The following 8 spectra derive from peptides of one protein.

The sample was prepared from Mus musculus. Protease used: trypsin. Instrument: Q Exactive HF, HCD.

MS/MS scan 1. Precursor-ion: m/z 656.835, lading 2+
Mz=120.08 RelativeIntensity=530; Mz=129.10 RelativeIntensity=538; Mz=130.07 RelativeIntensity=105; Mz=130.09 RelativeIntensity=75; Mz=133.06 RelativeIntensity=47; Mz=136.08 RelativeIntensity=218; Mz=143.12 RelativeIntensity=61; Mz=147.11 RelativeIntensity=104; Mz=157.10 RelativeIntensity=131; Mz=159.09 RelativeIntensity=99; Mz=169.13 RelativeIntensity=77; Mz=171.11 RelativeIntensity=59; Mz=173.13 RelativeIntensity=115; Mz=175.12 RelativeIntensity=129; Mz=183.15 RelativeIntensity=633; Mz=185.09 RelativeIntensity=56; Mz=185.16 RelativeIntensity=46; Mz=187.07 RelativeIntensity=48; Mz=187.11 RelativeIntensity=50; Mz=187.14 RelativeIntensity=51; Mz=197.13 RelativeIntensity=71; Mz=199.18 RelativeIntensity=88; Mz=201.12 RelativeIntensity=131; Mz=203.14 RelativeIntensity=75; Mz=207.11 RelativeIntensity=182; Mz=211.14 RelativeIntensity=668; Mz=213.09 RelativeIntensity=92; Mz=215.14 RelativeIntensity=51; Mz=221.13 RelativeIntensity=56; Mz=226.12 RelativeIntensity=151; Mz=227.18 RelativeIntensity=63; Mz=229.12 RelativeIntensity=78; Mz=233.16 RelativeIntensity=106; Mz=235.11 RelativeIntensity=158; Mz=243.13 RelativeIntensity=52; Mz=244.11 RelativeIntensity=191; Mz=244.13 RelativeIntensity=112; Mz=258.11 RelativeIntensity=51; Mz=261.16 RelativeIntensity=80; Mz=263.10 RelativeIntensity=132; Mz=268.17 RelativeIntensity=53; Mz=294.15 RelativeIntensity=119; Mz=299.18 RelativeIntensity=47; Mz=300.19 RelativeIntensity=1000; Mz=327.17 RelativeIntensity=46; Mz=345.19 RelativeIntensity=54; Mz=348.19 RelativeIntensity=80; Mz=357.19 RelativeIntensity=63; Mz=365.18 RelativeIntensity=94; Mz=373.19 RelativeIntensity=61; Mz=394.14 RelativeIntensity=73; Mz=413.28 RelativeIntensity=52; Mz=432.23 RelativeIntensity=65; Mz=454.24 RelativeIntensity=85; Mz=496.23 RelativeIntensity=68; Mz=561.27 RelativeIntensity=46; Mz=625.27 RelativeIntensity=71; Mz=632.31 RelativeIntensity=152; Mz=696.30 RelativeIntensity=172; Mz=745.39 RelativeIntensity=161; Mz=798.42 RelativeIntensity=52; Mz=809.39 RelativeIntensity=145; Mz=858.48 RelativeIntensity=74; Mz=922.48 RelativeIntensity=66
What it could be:
#1 GVSFLLAEMAM[Oxidation]K, very strong
Fragment assignments: 120.08 Imm-F; 129.10 a2; 130.09 y1-NH3; 147.11 y1; 157.10 b2; 226.12 b3-H2O; 244.13 b3; 294.15 y2; 348.19 internal SFL; 365.18 y3; 373.19 b4-H2O; 432.23 y4-CH4SO; 496.23 y4; 561.27 y5-CH4SO; 625.27 y5; 632.31 y6-CH4SO; 696.30 y6; 745.39 y7-CH4SO; 809.39 y7; 858.48 y8-CH4SO; 922.48 y8

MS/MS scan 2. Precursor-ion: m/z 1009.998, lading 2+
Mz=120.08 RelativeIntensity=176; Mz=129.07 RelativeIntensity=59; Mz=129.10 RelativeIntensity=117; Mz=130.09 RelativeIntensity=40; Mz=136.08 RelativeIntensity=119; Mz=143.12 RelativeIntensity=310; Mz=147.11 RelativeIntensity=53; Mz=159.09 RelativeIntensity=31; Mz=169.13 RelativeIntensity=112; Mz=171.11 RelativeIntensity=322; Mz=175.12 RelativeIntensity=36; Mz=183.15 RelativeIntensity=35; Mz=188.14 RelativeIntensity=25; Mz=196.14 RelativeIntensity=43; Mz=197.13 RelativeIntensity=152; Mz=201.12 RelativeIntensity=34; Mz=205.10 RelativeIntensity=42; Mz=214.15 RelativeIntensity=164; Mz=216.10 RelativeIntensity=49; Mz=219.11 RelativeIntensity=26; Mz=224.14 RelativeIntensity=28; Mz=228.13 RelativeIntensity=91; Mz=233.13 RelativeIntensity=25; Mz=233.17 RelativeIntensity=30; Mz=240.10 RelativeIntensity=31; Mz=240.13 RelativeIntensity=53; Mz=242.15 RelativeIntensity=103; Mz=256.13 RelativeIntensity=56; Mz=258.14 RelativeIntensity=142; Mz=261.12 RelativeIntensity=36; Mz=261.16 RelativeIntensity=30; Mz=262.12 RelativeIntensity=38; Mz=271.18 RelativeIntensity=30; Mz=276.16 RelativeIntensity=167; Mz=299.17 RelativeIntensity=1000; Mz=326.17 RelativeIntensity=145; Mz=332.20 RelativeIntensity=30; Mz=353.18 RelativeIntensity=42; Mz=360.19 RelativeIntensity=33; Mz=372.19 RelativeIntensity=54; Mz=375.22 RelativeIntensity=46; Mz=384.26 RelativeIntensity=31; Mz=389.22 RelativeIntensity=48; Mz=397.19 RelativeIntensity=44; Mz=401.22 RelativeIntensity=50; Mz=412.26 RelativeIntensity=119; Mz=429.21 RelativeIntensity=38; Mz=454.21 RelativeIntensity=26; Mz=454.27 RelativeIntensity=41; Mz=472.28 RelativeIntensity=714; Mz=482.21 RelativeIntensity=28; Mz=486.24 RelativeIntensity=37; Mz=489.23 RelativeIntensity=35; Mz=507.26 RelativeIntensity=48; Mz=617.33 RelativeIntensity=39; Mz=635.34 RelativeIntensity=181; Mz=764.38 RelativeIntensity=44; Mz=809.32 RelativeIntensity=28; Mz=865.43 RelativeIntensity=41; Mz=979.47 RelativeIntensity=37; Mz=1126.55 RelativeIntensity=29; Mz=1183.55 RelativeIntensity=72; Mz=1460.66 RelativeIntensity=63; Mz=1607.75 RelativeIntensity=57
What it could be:
#1 AVQIFGGYGFNTEYPVEK, very strong
Fragment assignments: 120.08 Imm-F; 129.10 y1-H2O; 130.09 y1-NH3; 136.08 Imm-Y; 143.12 a2; 147.11 y1; 169.13 internal PV-CO; 171.11 b2; 197.13 internal PV; 205.10 internal FG; 214.15 internal QI-CO; 216.10 internal NT; 228.13 internal VQ; 233.13 internal YP-CO; 233.17 internal IF-CO; 242.15 internal QI; 258.14 y2-H2O; 261.12 internal YP; 261.16 internal IF; 262.12 internal FN; 271.18 a3; 276.16 y2; 299.17 b3; 326.17 internal PVE; 360.19 internal YPV; 375.22 y3; 384.26 a4; 389.22 internal QIF; 412.26 b4; 454.27 y4-H2O; 472.28 y4; 482.21 internal YGFN; 617.33 y5-H2O; 635.34 y5; 764.38 y6; 865.43 y7; 979.47 y8; 1126.55 y9; 1183.55 y10; 1460.66 y13; 1607.75 y14

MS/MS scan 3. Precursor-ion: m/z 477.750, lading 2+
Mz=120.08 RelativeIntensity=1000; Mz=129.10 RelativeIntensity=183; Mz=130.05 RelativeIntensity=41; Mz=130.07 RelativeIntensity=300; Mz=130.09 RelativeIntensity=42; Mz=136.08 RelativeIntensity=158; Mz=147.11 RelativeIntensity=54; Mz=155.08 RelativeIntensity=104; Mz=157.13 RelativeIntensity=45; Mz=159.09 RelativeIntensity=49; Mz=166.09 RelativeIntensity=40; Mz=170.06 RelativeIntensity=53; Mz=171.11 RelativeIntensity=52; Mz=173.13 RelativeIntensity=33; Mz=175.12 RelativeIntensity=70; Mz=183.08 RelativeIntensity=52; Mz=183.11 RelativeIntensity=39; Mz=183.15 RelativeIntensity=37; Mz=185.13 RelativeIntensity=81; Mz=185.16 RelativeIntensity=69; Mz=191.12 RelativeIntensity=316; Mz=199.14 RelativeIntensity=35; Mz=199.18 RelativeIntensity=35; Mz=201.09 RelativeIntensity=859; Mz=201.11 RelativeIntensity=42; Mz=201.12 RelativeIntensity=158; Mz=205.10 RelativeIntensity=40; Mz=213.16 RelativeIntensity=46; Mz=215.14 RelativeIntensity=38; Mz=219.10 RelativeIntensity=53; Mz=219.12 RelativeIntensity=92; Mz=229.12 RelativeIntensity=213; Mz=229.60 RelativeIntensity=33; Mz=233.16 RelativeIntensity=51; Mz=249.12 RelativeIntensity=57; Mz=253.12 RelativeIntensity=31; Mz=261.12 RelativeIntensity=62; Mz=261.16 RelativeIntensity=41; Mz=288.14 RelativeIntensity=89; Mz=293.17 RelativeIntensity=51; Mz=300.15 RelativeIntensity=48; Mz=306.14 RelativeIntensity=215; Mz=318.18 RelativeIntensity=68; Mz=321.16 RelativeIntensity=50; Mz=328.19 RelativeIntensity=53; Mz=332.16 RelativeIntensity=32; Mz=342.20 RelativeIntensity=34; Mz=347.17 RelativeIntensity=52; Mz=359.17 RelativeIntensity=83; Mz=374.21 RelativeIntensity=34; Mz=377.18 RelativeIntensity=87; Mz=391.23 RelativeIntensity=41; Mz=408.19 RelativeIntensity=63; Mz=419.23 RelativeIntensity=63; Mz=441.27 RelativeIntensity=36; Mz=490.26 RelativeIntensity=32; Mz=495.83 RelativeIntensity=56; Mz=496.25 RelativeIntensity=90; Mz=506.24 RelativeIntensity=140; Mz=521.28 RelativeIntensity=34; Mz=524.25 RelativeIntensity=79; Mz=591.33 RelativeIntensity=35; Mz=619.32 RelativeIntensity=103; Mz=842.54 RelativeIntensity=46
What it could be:
#1 AFTGFIVEA, strong
Fragment assignments: 120.08 Imm-F; 185.16 internal IV-CO; 191.12 a2; 201.09 y2-H2O; 201.11 b2-H2O; 201.12 internal VE-CO; 205.10 internal GF; 213.16 internal IV; 219.10 y2; 219.12 b2; 229.12 internal VE; 233.16 internal FI-CO; 249.12 internal FT; 261.16 internal FI; 288.14 internal FTG-H2O; 300.15 y3-H2O; 306.14 internal FTG; 318.18 internal GFI; 342.20 internal IVE; 359.17 b4-H2O; 377.18 b4; 419.23 internal TGFI; 496.25 a5; 506.24 b5-H2O; 524.25 b5; 619.32 b6-H2O

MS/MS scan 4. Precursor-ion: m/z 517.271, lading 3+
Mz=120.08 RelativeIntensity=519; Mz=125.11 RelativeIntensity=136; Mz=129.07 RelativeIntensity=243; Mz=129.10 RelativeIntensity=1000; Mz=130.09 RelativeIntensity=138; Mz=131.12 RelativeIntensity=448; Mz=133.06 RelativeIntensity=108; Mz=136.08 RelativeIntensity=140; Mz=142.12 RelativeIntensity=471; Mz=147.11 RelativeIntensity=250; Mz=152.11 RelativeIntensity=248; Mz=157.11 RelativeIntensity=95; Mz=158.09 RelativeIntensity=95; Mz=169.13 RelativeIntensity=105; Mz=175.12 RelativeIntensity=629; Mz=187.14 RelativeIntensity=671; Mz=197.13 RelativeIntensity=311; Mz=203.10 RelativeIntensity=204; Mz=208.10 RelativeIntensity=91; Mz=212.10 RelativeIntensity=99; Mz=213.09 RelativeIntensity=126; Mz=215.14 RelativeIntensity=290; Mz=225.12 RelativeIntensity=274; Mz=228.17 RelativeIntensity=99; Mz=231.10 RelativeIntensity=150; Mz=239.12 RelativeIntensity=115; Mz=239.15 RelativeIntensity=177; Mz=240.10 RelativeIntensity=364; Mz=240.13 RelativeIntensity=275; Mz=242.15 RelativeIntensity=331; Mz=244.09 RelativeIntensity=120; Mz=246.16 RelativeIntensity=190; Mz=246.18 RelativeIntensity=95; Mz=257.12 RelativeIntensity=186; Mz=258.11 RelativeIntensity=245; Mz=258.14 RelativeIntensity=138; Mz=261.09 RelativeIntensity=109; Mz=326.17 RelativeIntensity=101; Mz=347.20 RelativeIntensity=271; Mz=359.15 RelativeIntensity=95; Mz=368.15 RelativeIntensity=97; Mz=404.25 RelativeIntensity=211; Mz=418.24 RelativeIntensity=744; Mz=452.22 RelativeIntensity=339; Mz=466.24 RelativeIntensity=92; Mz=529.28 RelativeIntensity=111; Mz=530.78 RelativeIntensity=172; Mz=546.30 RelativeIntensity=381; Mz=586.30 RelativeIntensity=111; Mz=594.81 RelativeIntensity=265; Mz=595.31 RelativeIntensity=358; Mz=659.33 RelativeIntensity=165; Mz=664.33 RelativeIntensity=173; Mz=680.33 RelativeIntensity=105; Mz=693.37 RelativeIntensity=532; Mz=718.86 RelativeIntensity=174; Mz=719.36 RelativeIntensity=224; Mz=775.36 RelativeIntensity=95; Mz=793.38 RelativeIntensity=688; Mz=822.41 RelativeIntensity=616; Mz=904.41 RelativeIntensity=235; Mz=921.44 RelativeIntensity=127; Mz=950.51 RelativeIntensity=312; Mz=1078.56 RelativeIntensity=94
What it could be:
#1 LTEQQKEFQATAR, very strong
Fragment assignments: 120.08 Imm-F; 157.11 y1-H2O; 158.09 y1-NH3; 175.12 y1; 187.14 a2; 197.13 b2-H2O; 203.10 internal TE-CO; 213.09 internal TE-H2O; 215.14 b2; 231.10 internal TE; 240.10 internal EQ-H2O; 240.13 internal KE-H2O; 246.16 y2; 257.12 internal QQ; 258.11 internal EQ; 258.14 internal KE; 326.17 b3-H2O; 347.20 y3; 359.15 internal TEQ; 418.24 y4; 529.28 y5-NH3; 530.78 y9-H2O^2+; 546.30 y5; 594.81 y10-H2O^2+; 595.31 y10-NH3^2+; 659.33 y11-H2O^2+; 693.37 y6; 718.86 y12^2+; 719.36 y12^2+ iso1; 822.41 y7; 950.51 y8; 1078.56 y9

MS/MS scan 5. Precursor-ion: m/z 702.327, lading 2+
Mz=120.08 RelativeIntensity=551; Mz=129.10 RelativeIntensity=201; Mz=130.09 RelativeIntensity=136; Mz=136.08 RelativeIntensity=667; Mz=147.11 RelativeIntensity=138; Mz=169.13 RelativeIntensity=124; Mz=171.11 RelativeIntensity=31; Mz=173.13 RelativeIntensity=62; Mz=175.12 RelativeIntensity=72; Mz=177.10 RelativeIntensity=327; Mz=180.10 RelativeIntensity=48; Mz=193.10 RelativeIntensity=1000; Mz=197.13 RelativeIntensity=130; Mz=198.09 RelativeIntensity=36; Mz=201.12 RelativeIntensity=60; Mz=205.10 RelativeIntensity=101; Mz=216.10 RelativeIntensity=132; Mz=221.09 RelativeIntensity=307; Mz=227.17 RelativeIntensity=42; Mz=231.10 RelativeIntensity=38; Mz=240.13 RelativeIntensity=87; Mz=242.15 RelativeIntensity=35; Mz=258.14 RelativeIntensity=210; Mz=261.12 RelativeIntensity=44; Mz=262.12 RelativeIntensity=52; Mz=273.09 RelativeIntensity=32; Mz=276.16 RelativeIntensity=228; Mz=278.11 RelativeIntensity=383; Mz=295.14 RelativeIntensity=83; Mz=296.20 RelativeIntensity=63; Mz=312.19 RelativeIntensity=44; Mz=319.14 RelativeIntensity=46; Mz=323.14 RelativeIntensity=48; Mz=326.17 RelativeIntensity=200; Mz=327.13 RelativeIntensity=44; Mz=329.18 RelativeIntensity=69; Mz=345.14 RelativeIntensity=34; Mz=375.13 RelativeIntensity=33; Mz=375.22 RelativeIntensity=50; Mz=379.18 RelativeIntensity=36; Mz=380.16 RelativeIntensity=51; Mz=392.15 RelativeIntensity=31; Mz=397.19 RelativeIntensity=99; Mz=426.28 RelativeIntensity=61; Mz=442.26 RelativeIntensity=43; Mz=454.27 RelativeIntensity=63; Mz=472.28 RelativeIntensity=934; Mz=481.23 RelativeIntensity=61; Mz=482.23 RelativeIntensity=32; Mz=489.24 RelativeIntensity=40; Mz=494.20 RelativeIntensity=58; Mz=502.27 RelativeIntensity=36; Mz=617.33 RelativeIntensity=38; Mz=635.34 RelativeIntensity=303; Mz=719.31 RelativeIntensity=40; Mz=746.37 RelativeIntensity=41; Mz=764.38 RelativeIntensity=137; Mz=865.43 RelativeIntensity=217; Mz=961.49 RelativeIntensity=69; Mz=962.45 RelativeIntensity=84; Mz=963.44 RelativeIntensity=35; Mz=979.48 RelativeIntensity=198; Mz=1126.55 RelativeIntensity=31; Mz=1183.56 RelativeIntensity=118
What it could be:
#1 GYGFNTEYPVEK, very strong
Fragment assignments: 120.08 Imm-F; 129.10 y1-H2O; 130.09 y1-NH3; 136.08 Imm-Y; 147.11 y1; 169.13 internal PV-CO; 177.10 internal GF-CO; 193.10 a2; 197.13 internal PV; 198.09 internal NT-H2O; 205.10 internal GF; 216.10 internal NT; 221.09 b2; 231.10 internal TE; 258.14 y2-H2O; 261.12 internal YP; 262.12 internal FN; 276.16 y2; 278.11 b3; 319.14 internal GFN; 326.17 internal PVE; 327.13 internal NTE-H2O; 345.14 internal NTE; 375.22 y3; 454.27 y4-H2O; 472.28 y4; 481.23 y8-H2O^2+; 489.24 internal EYPV; 617.33 y5-H2O; 635.34 y5; 746.37 y6-H2O; 764.38 y6; 865.43 y7; 962.45 y8-NH3; 979.48 y8; 1183.56 y10

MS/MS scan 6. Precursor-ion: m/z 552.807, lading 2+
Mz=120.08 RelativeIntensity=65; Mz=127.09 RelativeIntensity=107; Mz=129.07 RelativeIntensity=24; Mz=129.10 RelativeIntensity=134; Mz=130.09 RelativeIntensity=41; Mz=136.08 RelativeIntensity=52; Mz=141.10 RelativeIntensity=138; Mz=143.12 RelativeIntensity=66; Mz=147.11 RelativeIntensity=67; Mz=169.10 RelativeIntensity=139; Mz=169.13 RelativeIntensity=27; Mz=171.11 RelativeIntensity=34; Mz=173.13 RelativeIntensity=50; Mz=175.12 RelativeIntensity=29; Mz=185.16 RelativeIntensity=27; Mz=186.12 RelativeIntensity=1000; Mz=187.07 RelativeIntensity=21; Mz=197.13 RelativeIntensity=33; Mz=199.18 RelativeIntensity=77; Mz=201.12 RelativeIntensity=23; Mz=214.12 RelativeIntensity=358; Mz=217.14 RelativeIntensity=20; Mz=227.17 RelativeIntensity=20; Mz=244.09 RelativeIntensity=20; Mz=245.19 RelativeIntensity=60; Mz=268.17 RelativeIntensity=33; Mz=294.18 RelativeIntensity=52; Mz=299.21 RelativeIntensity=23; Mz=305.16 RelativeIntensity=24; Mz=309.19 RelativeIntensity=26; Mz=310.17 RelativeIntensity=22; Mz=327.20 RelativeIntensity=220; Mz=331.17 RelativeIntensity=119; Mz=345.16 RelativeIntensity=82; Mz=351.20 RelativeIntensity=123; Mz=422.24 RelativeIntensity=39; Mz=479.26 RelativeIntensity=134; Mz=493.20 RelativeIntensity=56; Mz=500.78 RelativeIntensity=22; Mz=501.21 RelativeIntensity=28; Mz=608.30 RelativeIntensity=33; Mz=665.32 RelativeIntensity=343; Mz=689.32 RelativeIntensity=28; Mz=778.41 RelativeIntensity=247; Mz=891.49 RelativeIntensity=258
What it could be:
#1 NVLIGEGAGFK, very strong
Fragment assignments: 120.08 Imm-F; 129.07 internal GA; 129.10 y1-H2O; 130.09 y1-NH3; 143.12 internal IG-CO; 147.11 y1; 171.11 internal IG; 186.12 a2; 187.07 internal GE; 199.18 internal LI-CO; 214.12 b2; 227.17 internal LI; 244.09 internal GEG; 294.18 y2; 299.21 a3; 309.19 b3-H2O; 310.17 b3-NH3; 327.20 b3; 351.20 y3; 422.24 y4; 479.26 y5; 608.30 y6; 665.32 y7; 778.41 y8; 891.49 y9

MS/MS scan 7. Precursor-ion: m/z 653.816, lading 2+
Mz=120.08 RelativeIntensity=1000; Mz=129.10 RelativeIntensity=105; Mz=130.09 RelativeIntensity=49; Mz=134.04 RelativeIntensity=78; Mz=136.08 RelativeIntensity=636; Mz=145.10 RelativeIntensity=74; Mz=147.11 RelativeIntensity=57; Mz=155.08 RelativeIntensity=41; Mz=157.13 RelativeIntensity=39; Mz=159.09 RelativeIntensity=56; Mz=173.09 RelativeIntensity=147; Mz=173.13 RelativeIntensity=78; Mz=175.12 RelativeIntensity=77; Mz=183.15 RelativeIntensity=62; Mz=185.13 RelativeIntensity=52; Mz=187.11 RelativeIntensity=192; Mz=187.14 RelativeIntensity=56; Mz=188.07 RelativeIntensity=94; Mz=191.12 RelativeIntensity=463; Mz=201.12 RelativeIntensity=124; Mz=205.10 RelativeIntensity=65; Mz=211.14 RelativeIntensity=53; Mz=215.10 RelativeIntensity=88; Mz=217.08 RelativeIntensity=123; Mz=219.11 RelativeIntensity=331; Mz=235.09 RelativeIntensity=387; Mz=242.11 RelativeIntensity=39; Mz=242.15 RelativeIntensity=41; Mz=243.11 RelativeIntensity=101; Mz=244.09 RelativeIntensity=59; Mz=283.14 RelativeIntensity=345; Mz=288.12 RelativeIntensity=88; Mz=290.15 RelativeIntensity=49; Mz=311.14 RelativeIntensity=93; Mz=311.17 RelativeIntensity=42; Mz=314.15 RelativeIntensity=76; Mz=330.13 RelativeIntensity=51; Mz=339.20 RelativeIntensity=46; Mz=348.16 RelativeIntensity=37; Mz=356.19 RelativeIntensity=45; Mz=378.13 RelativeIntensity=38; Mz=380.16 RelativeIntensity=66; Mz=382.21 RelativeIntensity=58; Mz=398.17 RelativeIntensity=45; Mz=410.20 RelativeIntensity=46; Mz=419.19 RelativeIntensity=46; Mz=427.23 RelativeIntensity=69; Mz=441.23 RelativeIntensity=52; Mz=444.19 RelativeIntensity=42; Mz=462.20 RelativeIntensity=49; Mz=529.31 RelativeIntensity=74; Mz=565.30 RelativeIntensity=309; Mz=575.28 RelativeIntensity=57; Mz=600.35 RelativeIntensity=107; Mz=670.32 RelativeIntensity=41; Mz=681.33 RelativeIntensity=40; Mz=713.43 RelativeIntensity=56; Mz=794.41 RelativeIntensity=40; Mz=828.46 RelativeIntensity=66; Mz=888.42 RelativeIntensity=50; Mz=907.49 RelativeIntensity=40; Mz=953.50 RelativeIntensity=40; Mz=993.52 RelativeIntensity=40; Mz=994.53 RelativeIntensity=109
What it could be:
#1 AFAGDIANQLATD, very strong
Fragment assignments: 120.08 Imm-F; 134.04 y1; 191.12 a2; 217.08 y2-H2O; 219.11 b2; 235.09 y2; 244.09 internal AGD; 288.12 y3-H2O; 290.15 b3; 314.15 internal ANQ; 356.19 internal NQL; 427.23 internal IANQ; 444.19 b5-H2O; 462.20 b5; 575.28 b6; 888.42 b9

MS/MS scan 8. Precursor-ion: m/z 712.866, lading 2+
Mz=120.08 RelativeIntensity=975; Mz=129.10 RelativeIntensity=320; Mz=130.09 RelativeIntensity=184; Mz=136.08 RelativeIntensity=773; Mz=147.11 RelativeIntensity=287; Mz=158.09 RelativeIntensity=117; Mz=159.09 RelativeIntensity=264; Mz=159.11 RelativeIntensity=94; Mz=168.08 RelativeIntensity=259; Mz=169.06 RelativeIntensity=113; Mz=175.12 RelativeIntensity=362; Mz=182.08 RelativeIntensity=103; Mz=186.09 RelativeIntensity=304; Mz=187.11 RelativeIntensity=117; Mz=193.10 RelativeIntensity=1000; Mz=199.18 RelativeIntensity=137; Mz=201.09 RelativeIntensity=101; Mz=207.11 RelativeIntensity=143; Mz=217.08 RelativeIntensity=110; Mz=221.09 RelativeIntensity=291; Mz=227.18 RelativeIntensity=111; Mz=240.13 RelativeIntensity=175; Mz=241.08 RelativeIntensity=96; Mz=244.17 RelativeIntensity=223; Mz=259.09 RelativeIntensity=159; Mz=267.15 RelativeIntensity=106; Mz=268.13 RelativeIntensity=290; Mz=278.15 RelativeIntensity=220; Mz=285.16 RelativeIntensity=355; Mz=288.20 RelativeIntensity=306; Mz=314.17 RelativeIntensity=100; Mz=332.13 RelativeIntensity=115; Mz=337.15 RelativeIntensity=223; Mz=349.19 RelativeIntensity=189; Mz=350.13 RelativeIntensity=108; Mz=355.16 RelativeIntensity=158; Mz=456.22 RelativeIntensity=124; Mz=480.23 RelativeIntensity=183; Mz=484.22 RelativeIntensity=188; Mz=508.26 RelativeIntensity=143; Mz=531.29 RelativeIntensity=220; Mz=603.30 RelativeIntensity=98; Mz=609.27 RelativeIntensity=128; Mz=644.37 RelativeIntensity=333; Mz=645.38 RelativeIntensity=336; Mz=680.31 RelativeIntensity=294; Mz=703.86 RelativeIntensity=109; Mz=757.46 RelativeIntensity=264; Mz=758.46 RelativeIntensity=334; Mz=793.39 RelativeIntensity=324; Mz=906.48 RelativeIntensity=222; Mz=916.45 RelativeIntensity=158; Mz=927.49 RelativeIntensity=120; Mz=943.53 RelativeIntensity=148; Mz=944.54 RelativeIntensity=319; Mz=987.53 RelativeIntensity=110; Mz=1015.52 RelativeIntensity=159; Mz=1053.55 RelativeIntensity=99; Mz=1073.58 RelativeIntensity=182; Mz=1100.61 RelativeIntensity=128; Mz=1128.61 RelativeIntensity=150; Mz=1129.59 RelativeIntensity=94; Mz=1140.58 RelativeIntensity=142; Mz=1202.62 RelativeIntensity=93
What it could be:
#1 QGVSFLLAEMAMK, very strong
Fragment assignments: 120.08 Imm-F; 129.10 y1-H2O; 130.09 y1-NH3; 147.11 y1; 158.09 a2; 168.08 b2-H2O; 169.06 b2-NH3; 186.09 b2; 267.15 b3-H2O; 268.13 b3-NH3; 278.15 y2; 285.16 b3; 314.17 internal LAE; 332.13 internal AEM; 349.19 y3; 355.16 b4-NH3; 480.23 y4; 609.27 y5; 680.31 y6; 703.86 precursor-H2O^2+; 793.39 y7; 906.48 y8; 927.49 b9-H2O; 1053.55 y9; 1140.58 y10

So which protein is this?
Medium-chain specific acyl-CoA dehydrogenase, mitochondrial (Acadm, P45952).

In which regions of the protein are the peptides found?
LTEQQKEFQATAR (41-53), AFTGFIVEA (218-226), NVLIGEGAGFK (261-271), QGVSFLLAEMAMK (317-329), GVSFLLAEMAMK (318-329), AFAGDIANQLATD (359-371), AVQIFGGYGFNTEYPVEK (372-389), GYGFNTEYPVEK (378-389).

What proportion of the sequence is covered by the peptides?
The peptides include 77 of the 421 residues of the protein (18%).